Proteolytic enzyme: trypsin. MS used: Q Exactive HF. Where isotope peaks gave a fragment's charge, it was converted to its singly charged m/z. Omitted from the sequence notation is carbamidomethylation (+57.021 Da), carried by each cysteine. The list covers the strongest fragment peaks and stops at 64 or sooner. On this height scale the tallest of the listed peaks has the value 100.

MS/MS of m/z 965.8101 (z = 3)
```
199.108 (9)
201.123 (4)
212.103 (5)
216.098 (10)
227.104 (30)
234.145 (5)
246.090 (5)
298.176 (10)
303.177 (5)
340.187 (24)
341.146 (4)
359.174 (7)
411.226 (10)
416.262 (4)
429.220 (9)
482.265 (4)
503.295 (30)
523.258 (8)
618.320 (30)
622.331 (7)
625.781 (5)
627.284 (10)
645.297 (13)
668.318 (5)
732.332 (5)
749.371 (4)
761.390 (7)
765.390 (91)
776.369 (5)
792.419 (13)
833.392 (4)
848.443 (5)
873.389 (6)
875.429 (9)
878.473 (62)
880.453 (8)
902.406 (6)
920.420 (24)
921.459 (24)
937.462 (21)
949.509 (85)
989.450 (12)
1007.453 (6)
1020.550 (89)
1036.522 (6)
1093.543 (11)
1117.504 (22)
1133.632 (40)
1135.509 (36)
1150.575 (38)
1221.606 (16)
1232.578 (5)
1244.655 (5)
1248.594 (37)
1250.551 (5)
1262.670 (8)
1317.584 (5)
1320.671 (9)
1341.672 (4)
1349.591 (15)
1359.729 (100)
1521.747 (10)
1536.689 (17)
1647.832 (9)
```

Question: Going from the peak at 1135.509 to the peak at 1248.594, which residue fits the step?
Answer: The residue matching the gap of 113.085 is leucine or isoleucine (L/I), residue mass 113.084.

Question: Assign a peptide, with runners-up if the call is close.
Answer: SPLMSEFQSQISSNPELAAIFDSIQR
P(correct): 99%
Alternatives: nothing close

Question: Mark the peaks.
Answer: 303.177 y2 +QR, 416.262 y3 +I, 503.295 y4 +S, 618.320 y5 +D, 765.390 y6 +F, 878.473 y7 +I, 949.509 y8 +A, 1020.550 y9 +A, 1133.632 y10 +L, 1262.670 y11 +E, 1359.729 y12 +P, 1647.832 y15 +SSN, 298.176 b3 +SPL, 429.220 b4 +M, 645.297 b6 +SE, 920.420 b8 +FQ, 1007.453 b9 +S, 1135.509 b10 +Q, 1248.594 b11 +I, 1536.689 b14 +SSN, 1244.655 y11-H2O, 627.284 b6-H2O, 902.406 b8-H2O, 989.450 b9-H2O, 1117.504 b10-H2O, 199.108 internal PE-CO, 201.123 internal IS, 212.103 internal NP, 216.098 internal QS, 227.104 internal PE, 340.187 internal PEL, 341.146 internal NPE, 411.226 internal PELA, 482.265 internal PELAA

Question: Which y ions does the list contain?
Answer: y2, y3, y4, y5, y6, y7, y8, y9, y10, y11, y12 and y15.

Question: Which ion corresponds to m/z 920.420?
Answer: Peak at m/z 920.420, assigned b8: the first 8 residues (SPLMSEFQ), charge 1+.